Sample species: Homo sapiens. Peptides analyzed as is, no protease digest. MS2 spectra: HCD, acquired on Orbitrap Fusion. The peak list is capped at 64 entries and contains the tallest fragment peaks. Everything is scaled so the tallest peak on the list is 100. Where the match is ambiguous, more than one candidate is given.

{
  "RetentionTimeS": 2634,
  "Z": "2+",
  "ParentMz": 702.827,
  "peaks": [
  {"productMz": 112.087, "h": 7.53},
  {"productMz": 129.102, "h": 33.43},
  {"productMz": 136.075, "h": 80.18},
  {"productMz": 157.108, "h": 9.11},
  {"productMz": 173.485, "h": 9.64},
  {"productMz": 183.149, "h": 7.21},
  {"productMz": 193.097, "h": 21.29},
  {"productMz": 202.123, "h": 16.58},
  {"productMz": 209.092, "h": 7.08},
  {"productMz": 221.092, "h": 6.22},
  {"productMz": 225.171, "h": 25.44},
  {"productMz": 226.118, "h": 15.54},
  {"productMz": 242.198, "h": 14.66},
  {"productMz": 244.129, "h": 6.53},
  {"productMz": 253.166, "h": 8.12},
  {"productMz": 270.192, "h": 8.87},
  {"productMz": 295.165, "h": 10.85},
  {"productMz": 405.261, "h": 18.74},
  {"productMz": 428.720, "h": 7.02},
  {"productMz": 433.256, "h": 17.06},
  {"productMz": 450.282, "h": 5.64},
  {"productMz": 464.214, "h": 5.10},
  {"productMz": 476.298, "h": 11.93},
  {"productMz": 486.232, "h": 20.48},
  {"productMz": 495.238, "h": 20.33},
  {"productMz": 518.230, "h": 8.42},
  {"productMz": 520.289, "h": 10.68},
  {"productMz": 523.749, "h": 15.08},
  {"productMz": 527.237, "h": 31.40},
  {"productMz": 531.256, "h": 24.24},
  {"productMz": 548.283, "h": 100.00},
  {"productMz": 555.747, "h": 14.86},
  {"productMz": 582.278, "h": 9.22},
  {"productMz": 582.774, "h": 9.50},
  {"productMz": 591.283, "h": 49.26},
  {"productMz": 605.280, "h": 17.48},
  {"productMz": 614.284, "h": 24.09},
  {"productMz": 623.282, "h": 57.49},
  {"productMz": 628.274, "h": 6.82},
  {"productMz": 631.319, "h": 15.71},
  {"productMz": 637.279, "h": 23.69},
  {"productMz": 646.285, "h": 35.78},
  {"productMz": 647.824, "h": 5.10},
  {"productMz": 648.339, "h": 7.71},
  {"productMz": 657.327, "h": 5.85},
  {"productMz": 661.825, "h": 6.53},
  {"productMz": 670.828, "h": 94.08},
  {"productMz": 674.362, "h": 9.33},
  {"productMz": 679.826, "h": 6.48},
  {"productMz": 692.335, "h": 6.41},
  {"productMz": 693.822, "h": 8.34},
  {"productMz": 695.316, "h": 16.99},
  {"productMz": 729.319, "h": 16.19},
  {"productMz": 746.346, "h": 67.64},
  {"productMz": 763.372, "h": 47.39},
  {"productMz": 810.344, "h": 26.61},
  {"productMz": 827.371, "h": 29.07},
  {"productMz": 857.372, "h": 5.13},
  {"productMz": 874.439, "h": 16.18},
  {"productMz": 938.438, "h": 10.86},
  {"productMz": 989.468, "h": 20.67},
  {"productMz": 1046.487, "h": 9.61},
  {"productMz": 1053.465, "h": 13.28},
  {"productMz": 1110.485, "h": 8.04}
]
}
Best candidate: RIYDM(+15.99)DKDGYI 99%
Theoretical neutral mass: 1403.6391 Da
Matched intensity: 55%
Backbone bonds with an ion: 9 of 10
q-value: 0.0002
Taxon: Homo sapiens
Residues whose order the peaks leave open: R1-I2
Fragment matches: 112.087 -> immonium R-NH3, 136.075 -> immonium Y, 242.198 -> a2, 253.166 -> b2-NH3, 270.192 -> b2, 295.165 -> y2, 405.261 -> a3, 433.256 -> b3, 464.214 -> int. KDGY, 518.230 -> b8-H2O^2+, 520.289 -> a4, 527.237 -> b8^2+, 531.256 -> b4-NH3, 548.283 -> b4, 555.747 -> b9^2+, 628.274 -> b10-H2O^2+, 631.319 -> b5-CH4SO, 637.279 -> b10^2+, 670.828 -> precursor-CH4SO^2+, 693.822 -> precursor-H2O^2+, 695.316 -> b5, 746.346 -> b6-CH4SO, 810.344 -> b6, 857.372 -> y7, 874.439 -> b7-CH4SO, 938.438 -> b7, 989.468 -> b8-CH4SO, 1046.487 -> b9-CH4SO, 1053.465 -> b8, 1110.485 -> b9